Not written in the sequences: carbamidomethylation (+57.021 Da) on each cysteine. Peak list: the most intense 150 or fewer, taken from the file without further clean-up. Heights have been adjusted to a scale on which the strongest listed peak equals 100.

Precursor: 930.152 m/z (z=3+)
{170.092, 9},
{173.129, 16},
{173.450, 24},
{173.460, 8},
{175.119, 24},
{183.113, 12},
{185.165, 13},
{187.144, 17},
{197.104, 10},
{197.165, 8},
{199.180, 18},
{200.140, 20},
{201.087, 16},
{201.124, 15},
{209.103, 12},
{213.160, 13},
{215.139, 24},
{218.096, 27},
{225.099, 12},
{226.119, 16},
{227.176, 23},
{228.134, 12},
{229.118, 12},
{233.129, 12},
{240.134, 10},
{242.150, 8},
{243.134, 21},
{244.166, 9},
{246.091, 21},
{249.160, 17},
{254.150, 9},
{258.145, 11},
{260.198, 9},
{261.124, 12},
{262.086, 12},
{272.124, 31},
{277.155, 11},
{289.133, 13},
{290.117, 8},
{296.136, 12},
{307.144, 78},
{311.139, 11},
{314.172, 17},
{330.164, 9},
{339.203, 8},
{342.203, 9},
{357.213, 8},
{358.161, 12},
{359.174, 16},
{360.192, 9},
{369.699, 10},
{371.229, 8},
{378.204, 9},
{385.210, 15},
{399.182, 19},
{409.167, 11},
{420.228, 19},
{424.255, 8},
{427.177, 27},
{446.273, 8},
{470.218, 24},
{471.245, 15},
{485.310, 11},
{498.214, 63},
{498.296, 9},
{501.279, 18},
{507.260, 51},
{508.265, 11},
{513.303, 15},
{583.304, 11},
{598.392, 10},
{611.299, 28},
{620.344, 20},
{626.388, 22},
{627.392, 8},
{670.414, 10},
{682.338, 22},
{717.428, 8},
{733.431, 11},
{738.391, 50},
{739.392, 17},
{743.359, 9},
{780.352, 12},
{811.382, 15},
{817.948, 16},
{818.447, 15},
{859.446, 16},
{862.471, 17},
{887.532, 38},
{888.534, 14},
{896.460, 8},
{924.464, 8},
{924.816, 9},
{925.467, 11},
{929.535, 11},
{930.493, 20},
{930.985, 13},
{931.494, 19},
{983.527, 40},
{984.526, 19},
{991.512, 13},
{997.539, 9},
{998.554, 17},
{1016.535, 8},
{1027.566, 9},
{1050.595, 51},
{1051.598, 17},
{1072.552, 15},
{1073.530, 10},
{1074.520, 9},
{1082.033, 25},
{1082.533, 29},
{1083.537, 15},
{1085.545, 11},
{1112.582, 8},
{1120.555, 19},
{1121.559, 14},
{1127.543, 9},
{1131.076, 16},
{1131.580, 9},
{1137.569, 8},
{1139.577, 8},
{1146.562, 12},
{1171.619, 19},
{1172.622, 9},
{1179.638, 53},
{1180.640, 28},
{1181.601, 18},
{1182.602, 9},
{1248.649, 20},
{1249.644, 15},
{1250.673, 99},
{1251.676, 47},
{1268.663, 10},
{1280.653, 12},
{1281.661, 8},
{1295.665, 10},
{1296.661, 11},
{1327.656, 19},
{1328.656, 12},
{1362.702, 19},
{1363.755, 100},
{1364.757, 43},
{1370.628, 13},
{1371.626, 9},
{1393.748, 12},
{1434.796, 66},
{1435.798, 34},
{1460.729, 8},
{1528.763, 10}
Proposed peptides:
1. KAAELLGSLDNNSINKEEELLSLCK (99%)
Modifications: only the fixed ones
Chemical formula: C118H202N32O43S
Calculated mass: 2787.4324 Da
Neutral mass: 2787.434 Da
Assignments: b2-NH3 at 183.11, b2 at 200.14, int(LGS-H2O) at 240.13, b3-NH3 at 254.15, int(LGS) at 258.15, int(AAE) at 272.12, y2-H2O at 289.13, y2-NH3 at 290.12, y2 at 307.14, int(AEL) at 314.17, int(LLGS) at 371.23, int(AAEL) at 385.21, y3 at 420.23, a5 at 485.31, y4 at 507.26, y4 iso1 at 508.27, b5 at 513.30, a6 at 598.39, y5 at 620.34, b6 at 626.39, b6 iso1 at 627.39, y6 at 733.43, y12 2+ at 738.39, y7 at 862.47, y8 at 991.51, b10 at 998.55, y19-NH3 2+ at 1073.53, y19 2+ at 1082.03, y19 2+ iso1 at 1082.53, y9 at 1120.56, y9 iso1 at 1121.56, y10 at 1248.65, y10 iso1 at 1249.64, b13-H2O at 1295.67, b13-H2O iso1 at 1296.66, y11 at 1362.70
Probably mixed in: AMSHALAEYGATLVLASR [z=2] - y1 at 175.12, b4 at 427.18, y4 at 446.27, b5 at 498.21, b6 at 611.30, b7 at 682.34, b8 at 811.38, y9 at 887.53, y10 at 1050.60, y11 at 1179.64, y12 at 1250.67, y13 at 1363.76, y14 at 1434.80

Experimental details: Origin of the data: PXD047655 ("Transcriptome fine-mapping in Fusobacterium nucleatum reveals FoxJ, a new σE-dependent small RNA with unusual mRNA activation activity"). Organism of origin: Fusobacterium nucleatum subsp. nucleatum ATCC 23726. Conditions of this sample: strain: ATCC 23726; material: cells; genome: NZ_CP028109.1. The peptides come from proteins digested with trypsin. Instrument = Orbitrap Fusion; fragmentation = HCD.